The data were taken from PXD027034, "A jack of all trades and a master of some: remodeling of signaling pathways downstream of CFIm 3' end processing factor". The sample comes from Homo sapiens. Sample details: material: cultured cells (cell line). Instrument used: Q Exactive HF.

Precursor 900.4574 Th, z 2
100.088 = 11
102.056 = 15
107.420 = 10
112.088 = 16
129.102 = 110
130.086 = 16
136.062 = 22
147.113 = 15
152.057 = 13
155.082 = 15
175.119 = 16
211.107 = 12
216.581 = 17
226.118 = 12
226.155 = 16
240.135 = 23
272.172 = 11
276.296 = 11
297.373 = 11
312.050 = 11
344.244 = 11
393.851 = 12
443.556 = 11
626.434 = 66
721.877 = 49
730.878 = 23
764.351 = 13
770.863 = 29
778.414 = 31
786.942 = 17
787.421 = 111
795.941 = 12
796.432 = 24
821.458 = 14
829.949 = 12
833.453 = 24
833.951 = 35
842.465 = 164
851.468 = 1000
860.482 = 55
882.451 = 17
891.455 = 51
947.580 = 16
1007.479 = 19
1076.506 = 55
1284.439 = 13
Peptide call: no reliable match